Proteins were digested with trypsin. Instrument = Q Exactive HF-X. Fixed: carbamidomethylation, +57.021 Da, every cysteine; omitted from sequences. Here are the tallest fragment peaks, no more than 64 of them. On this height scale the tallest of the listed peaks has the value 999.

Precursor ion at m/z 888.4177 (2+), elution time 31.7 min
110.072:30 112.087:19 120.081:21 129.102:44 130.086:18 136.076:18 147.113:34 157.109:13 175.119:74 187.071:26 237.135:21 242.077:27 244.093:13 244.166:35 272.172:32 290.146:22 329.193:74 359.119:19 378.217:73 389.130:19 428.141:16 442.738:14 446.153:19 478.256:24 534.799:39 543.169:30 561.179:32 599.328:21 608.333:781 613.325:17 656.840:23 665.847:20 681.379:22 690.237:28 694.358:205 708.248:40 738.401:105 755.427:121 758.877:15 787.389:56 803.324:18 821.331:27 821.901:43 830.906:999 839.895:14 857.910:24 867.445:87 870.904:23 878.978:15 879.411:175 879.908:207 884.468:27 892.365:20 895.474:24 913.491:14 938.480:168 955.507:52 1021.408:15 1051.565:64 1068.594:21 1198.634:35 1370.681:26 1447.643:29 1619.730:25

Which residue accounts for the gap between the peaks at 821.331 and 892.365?
It works out to 71.034, which fits alanine (A) (residue mass 71.037).

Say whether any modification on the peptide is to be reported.
The answer is no.

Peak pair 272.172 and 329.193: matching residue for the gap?
Spacing 57.021 -> glycine (G), residue mass 57.021.

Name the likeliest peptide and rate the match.
DSGEGDFLAEGGGVRGPR
Match probability: 99%

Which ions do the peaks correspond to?
112.087 (Imm-R-NH3); 120.081 (Imm-F); 157.109 (y1-H2O); 175.119 (y1); 187.071 (internal GE); 242.077 (b3-H2O); 244.093 (internal GEG); 272.172 (y2); 329.193 (y3); 359.119 (internal GEGD); 389.130 (b4); 428.141 (b5-H2O); 442.738 (y9++); 446.153 (b5); 478.256 (y10++); 534.799 (y11++); 543.169 (b6-H2O); 561.179 (b6); 599.328 (y12-H2O++); 608.333 (y12++); 656.840 (y13-H2O++); 665.847 (y13++); 681.379 (y7-NH3); 690.237 (b7-H2O); 694.358 (y14++); 708.248 (b7); 738.401 (y8-NH3); 755.427 (y8); 758.877 (y15++); 787.389 (y16++); 803.324 (b8-H2O); 821.331 (b8); 821.901 (y17-H2O++); 830.906 (y17++); 867.445 (y9-NH3); 879.411 (precursor-H2O++); 879.908 (precursor-NH3++); 884.468 (y9); 892.365 (b9); 938.480 (y10-NH3); 955.507 (y10); 1021.408 (b10); 1051.565 (y11-NH3); 1068.594 (y11); 1198.634 (y12-NH3); 1370.681 (y14-NH3); 1447.643 (b15)

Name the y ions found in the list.
y1, y2, y3, y8, y9, y10, y11, y12, y13, y14, y15, y16 and y17.

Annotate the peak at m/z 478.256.
The peak at m/z 478.256 comes from y10++, that is, the last 10 residues (AEGGGVRGPR), charge 2+.

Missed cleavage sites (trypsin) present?
Uncut after R15; total 1.

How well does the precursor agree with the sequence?
Theoretical m/z 888.4190; mass error -1.5 ppm.